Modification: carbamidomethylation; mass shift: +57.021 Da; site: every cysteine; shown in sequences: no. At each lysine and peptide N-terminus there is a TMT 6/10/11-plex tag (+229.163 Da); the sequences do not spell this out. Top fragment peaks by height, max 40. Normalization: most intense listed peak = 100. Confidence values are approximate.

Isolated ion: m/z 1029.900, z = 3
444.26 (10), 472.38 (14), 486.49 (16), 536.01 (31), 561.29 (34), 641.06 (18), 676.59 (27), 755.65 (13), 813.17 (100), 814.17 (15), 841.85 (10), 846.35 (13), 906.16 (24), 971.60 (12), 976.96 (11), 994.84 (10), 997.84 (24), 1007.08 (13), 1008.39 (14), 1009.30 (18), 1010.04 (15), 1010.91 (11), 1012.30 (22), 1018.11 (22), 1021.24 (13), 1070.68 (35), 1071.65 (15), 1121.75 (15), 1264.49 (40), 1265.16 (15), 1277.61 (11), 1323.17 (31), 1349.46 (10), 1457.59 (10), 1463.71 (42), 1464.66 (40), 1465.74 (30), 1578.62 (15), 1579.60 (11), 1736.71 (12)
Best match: unidentified

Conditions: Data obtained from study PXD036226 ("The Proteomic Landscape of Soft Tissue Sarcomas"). Sample source (organism): Homo sapiens. Recorded for this sample: material: formalin-fixed paraffin-embedded tumour tissue; clinical group: soft tissue sarcoma; mixed: 10 sarcoma patient samples plus pooled reference; fraction: high-pH fraction 04. Digestion protease: trypsin. Spectra from Orbitrap Fusion Lumos, fragmentation method CID. Fragment masses are of low resolution, good to about 0.5 m/z.